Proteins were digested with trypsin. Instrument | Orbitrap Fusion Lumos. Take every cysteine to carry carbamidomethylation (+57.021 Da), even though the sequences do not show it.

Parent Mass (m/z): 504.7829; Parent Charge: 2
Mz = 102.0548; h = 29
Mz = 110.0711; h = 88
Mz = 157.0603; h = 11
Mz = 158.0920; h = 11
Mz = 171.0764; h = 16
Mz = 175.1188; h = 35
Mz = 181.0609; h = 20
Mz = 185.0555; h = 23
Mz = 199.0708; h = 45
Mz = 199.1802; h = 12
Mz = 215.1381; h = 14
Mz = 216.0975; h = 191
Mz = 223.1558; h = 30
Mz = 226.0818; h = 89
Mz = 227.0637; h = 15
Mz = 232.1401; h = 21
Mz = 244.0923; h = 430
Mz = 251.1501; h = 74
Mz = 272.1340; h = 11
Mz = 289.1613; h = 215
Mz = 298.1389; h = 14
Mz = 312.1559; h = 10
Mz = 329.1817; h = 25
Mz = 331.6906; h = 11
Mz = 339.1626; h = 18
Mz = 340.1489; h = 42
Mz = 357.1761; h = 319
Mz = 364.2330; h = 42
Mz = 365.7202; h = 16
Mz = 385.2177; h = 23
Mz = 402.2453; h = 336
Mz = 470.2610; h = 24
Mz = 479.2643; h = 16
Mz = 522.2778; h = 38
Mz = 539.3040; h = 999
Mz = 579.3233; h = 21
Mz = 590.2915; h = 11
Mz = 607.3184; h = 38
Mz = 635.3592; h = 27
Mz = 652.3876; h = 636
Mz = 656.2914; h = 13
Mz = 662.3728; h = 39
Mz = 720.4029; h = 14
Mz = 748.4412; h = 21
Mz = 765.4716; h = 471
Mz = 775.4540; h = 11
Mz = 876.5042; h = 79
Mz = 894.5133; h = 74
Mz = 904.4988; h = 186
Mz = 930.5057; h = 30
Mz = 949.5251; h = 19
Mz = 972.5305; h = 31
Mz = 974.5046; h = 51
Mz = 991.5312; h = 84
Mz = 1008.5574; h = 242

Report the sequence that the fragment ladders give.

The neutral mass of the precursor (m/z 504.7829, 2+) is 1007.551 Da.

y-ion series, C-terminus onward, starting at 19.018 (water plus a proton):
y1 175.1188: +156.1010 = R
y2 232.1401: +57.0213 = G
y3 289.1613: +57.0212 = G
y4 402.2453: +113.0840 = L/I
y5 539.3040: +137.0587 = H
y6 652.3876: +113.0836 = L/I
y7 765.4716: +113.0840 = L/I
y8 894.5133: +129.0417 = E
Taking the last y ion from MH+ leaves 114.05 = N

b series, N-terminal end first, starting from the mass of a proton (1.007):
b2 244.0923: +243.0850 = tentatively D + Q, or E + N, or G + W, order unknown
b3 357.1761: +113.0838 = L/I
b4 470.2610: +113.0849 = L/I
b5 607.3184: +137.0574 = H
b6 720.4029: +113.0845 = L/I
From: last b ion; to: whole peptide (MH+ - H2O); difference: 270.15 = tentatively N + R, order unknown

The matching sequence is NELLHLGGR, which has a calculated mass of 1007.551 Da. Telling L from I takes more than these masses.

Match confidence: secure
Peak identities: {"102.0548": "immonium E", "110.0711": "immonium H", "158.0920": "y1-17", "175.1188": "y1", "216.0975": "a2", "223.1558": "LH-28 internal", "226.0818": "b2-18", "227.0637": "b2-17", "232.1401": "y2", "244.0923": "b2", "251.1501": "LH internal", "272.1340": "y3-17", "289.1613": "y3", "329.1817": "a3", "339.1626": "b3-18", "340.1489": "b3-17", "357.1761": "b3", "364.2330": "LLH internal", "385.2177": "y4-17", "402.2453": "y4", "470.2610": "b4", "522.2778": "y5-17", "539.3040": "y5", "579.3233": "a5", "590.2915": "b5-17", "607.3184": "b5", "635.3592": "y6-17", "652.3876": "y6", "720.4029": "b6", "748.4412": "y7-17", "765.4716": "y7", "876.5042": "y8-18", "894.5133": "y8", "1008.5574": "parent"}